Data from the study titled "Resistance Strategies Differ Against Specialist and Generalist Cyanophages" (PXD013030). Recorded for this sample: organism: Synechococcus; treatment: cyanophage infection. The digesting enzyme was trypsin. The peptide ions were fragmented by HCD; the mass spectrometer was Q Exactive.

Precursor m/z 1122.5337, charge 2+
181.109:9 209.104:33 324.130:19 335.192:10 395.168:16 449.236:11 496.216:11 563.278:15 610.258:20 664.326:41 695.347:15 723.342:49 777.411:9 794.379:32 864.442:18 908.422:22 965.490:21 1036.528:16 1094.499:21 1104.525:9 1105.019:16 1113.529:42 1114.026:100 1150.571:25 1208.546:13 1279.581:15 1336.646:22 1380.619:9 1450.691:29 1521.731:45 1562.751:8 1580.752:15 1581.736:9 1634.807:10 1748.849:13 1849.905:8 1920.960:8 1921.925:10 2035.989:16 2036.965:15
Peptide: HADATNIANWNATSITNNSTK (confidence 99%)
Modified residues: none; Molecular formula: C93H146N30O35; Share of listed intensity explained: 89%; Bonds covered: 17 of 20; Measured neutral mass: 2243.053 Da; Residues whose order the peaks leave open: H1-A2, S19-K21
Assigned peaks: 335.192 (y3), 449.236 (y4), 563.278 (y5), 664.326 (y6), 777.411 (y7), 864.442 (y8), 965.490 (y9), 1036.528 (y10), 1150.571 (y11), 1336.646 (y12), 1450.691 (y13), 1521.731 (y14), 1634.807 (y15), 1748.849 (y16), 1849.905 (y17), 209.104 (b2), 324.130 (b3), 395.168 (b4), 496.216 (b5), 610.258 (b6), 723.342 (b7), 794.379 (b8), 908.422 (b9), 1094.499 (b10), 1208.546 (b11), 1279.581 (b12), 1380.619 (b13), 1580.752 (b15), 181.109 (a2), 695.347 (a7), 1113.529 (parent-18(2+)), 1114.026 (parent-17(2+))